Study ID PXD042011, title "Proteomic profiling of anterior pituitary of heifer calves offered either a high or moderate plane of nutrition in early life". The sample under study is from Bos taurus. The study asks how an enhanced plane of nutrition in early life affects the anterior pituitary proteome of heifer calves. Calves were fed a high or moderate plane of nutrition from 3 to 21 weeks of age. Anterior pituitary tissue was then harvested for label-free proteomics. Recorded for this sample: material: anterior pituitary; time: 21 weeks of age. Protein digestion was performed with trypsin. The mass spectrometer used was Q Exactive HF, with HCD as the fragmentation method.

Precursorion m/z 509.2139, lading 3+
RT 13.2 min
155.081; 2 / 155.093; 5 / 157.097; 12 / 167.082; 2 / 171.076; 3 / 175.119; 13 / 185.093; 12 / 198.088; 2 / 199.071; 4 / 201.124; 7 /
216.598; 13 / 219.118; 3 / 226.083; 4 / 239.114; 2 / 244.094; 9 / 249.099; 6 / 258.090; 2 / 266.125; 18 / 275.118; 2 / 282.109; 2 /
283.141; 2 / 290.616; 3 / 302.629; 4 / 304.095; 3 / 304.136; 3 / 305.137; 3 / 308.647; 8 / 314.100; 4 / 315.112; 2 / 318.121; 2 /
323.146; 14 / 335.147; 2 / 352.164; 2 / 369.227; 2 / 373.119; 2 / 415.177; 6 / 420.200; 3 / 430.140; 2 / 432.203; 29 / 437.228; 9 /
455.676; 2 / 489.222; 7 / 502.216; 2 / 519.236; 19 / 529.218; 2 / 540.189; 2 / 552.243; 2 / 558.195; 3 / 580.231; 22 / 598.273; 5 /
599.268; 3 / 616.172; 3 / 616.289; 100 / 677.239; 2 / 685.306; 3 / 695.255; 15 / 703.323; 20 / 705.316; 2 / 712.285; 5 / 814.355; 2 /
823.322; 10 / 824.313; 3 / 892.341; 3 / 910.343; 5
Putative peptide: HQGPC(cam)DQSPSPC(cam)R
Confidence: 99%
Close rivals: nothing close
Modified residues: carbamidomethylation on C5 and carbamidomethylation on C12
Theoretical neutral mass: 1524.6198 Da
Matched intensity: 78%
Bond coverage: 11 of 12
From protein: Agrin (AGRN, A0A3Q1LTY7)
Measured neutral mass: 1524.620 Da
Matched peaks: {"y1": 175.119, "y2": 335.147, "y3": 432.203, "y4": 519.236, "y5": 616.289, "y5²⁺": 308.647, "y6": 703.323, "y6²⁺": 352.164, "b2": 266.125, "b3": 323.146, "b4": 420.200, "b5": 580.231, "b5²⁺": 290.616, "b6": 695.255, "b7": 823.322, "b8": 910.343, "b8²⁺": 455.676, "y2-NH3": 318.121, "y3-NH3": 415.177, "y5-H2O": 598.273, "y5-NH3": 599.268, "y6-H2O": 685.306, "y7-NH3": 814.355, "b2-NH3": 249.099, "b3-H2O": 305.137, "b5-NH3²⁺": 282.109, "b8-H2O": 892.341, "GP internal": 155.081, "SP-CO internal": 157.097, "SP-H2O internal": 167.082, "SP internal": 185.093, "DQ internal": 244.094, "PC(cam) internal": 258.090, "QGP internal": 283.141, "GPC(cam) internal": 315.112, "PC(cam)D internal": 373.119, "GPC(cam)D internal": 430.140}